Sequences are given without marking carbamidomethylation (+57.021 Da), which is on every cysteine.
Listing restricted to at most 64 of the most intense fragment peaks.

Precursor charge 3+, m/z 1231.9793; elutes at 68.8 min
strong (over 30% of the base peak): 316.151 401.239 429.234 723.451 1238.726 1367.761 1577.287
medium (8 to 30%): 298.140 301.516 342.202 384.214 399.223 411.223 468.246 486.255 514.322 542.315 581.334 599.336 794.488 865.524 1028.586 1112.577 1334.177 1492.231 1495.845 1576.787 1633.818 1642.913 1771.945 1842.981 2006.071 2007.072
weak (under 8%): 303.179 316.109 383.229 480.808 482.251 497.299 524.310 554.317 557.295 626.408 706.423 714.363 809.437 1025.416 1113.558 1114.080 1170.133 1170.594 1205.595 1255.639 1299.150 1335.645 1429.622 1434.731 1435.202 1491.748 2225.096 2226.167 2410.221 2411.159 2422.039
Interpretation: LSDLIGLDTVASVADSMYAEFKEPLYAAPPLLQR
Conf.: high
Calculated monoisotopic mass: 3692.9012 Da; Mass error: +4.0 ppm; Bonds covered: 21 of 33; Taxon: Streptomyces peucetius
Peak annotations: 298.140 = b3-H2O | 303.179 = y2 | 316.151 = b3 | 342.202 = internal DLI | 399.223 = internal DLIG | 401.239 = a4 | 411.223 = b4-H2O | 429.234 = b4 | 514.322 = a5 | 524.310 = b5-H2O | 542.315 = b5 | 581.334 = b6-H2O | 599.336 = b6 | 626.408 = y5 | 706.423 = y6-NH3 | 723.451 = y6 | 794.488 = y7 | 809.437 = b8-H2O | 865.524 = y8 | 1028.586 = y9 | 1112.577 = y19^2 | 1205.595 = y21^2 | 1238.726 = y11 | 1334.177 = y24^2 | 1367.761 = y12 | 1491.748 = y27^2 | 1495.845 = y13 | 1576.787 = y29^2 | 1577.287 = y29^2 M+1 | 1642.913 = y14 | 1771.945 = y15 | 1842.981 = y16 | 2006.071 = y17 | 2007.072 = y17 M+1 | 2410.221 = y21

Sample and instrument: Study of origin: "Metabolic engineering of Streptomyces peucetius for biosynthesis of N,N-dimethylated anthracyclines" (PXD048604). Organism(s): Streptomyces peucetius subsp. caesius. Cleaved with trypsin. Setup: Q Exactive HF, HCD.